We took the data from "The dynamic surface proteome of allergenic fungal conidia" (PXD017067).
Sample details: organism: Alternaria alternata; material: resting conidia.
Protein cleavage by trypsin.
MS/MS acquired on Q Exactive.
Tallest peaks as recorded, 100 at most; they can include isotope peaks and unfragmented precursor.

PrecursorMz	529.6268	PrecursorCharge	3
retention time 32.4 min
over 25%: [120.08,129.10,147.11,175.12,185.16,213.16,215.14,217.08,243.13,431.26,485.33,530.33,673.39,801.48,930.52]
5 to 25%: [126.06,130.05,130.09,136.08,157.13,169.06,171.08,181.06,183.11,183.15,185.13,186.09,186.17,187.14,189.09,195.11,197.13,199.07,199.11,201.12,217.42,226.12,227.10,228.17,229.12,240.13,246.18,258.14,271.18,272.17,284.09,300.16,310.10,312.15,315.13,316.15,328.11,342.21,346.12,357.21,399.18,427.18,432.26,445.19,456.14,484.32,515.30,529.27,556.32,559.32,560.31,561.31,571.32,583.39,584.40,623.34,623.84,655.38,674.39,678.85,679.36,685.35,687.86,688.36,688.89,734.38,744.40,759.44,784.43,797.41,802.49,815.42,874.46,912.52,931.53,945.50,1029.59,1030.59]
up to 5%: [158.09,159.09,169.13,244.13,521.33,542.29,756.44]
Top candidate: VLESEVEKLEGQVK, 99%
PTMs: none
Theoretical neutral mass: 1585.8563 Da
Bonds covered: 11 of 13
Source protein: Tropomyosin (AA0117_g6059, A0A177DN76)
Protein positions: 52-65
Precursor neutral mass: 1585.859 Da
Peptide ends: one end was not made by the enzyme
Stretches of unproven order: S4-E5, G11-Q12
Peak labels: [(147.11, "y1+ +K"), (246.18, "y2+ +V"), (431.26, "y4+ +GQ"), (560.31, "y5+ +E"), (673.39, "y6+ +L"), (801.48, "y7+ +K"), (930.52, "y8+ +E"), (1029.59, "y9+ +V"), (515.30, "y9++"), (623.34, "y11++ +SE"), (687.86, "y12++ +E"), (744.40, "y13++ +L"), (213.16, "b2+ +VL"), (129.10, "y1-H2O+"), (130.09, "y1-NH3+"), (228.17, "y2-H2O+"), (357.21, "y3-NH3+"), (542.29, "y5-H2O+"), (655.38, "y6-H2O+"), (912.52, "y8-H2O+"), (678.85, "y12-H2O++"), (185.16, "a2+"), (300.16, "int(LEG)"), (315.13, "int(EGQ)"), (316.15, "int(SEV)"), (328.11, "int(ESE-H2O)"), (346.12, "int(ESE)"), (445.19, "int(ESEV)"), (186.17, "a2+ M+1"), (432.26, "y4+ M+1"), (561.31, "y5+ M+1"), (623.84, "y11++ M+1"), (674.39, "y6+ M+1"), (679.36, "y12-H2O++ M+1"), (688.36, "y12++ M+1"), (802.49, "y7+ M+1"), (931.53, "y8+ M+1"), (1030.59, "y9+ M+1")]